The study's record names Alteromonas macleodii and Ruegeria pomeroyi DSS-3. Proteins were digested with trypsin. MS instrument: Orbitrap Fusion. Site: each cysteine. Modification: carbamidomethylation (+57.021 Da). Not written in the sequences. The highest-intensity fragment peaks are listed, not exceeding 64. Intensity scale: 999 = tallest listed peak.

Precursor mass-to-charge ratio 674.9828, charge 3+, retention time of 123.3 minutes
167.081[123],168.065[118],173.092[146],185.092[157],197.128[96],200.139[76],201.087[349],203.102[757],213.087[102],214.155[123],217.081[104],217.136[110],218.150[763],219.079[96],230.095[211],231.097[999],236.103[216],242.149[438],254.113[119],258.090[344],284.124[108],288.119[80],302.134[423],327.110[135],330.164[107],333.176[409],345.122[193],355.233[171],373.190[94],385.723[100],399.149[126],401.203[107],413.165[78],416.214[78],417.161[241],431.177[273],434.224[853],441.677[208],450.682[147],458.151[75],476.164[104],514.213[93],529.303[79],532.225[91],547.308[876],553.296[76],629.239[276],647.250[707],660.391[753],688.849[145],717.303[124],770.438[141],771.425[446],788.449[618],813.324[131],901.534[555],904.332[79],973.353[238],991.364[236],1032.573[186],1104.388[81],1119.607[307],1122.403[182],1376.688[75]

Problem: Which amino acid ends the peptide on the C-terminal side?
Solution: K = lysine.

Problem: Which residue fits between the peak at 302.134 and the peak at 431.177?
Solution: With a residue mass of 129.043, glutamate (E) matches the gap of 129.043.

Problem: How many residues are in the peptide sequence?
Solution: Residue count: 18.

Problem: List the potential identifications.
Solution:
1) TEAETDPCSMLQILTDAK [99%]

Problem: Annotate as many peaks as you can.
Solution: 218.150 y2 +AK; 333.176 y3 +D; 434.224 y4 +T; 547.308 y5 +L; 660.391 y6 +I; 788.449 y7 +Q; 901.534 y8 +L; 1032.573 y9 +M; 1119.607 y10 +S; 1376.688 y12 +PC; 688.849 y12^2; 231.097 b2 +TE; 302.134 b3 +A; 431.177 b4 +E; 532.225 b5 +T; 647.250 b6 +D; 904.332 b8 +PC; 991.364 b9 +S; 1122.403 b10 +M; 200.139 y2-H2O; 416.214 y4-H2O; 770.438 y7-H2O; 771.425 y7-NH3; 385.723 y7-H2O^2; 213.087 b2-H2O; 284.124 b3-H2O; 413.165 b4-H2O; 514.213 b5-H2O; 629.239 b6-H2O; 973.353 b9-H2O; 1104.388 b10-H2O; 203.102 a2; 173.092 internal EA-CO; 201.087 internal EA; 214.155 internal LQ-CO; 217.081 internal TD; 219.079 internal SM; 230.095 internal PC-CO; 242.149 internal LQ; 258.090 internal PC; 288.119 internal TDA; 327.110 internal PCS-H2O; 330.164 internal LTD; 345.122 internal PCS; 355.233 internal LQI; 373.190 internal MLQ; 401.203 internal LTDA; 417.161 internal AETD; 476.164 internal PCSM; 717.303 internal PCSMLQ